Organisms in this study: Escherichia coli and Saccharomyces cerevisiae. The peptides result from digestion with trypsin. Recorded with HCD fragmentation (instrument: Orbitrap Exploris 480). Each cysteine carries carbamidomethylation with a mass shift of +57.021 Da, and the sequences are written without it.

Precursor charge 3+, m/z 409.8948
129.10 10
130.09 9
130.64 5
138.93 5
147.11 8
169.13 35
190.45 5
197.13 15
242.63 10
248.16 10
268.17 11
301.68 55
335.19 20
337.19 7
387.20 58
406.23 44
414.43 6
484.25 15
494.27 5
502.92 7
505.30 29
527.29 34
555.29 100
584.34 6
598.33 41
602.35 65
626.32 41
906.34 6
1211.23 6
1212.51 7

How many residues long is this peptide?
Residues: 12.

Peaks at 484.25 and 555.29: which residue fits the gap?
It works out to 71.04, which fits alanine (A) (residue mass 71.04).

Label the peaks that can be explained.
b5 (555.29) | y6 (602.35) | b3 (387.20) | y6^2+ (301.68) | y4 (406.23) | b6 (626.32) | a6 (598.33) | internal PV-CO (169.13) | a5 (527.29) | y5 (505.30) | y3 (335.19) | b4 (484.25) | internal PV (197.13) | internal APV (268.17) | y1-H2O (129.10) | y2 (248.16) | b4^2+ (242.63) | y1-NH3 (130.09) | y1 (147.11) | internal PAAP (337.19) | y6-H2O (584.34)

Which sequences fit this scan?
RTEPAAPVASTK
Posterior probability: 0.99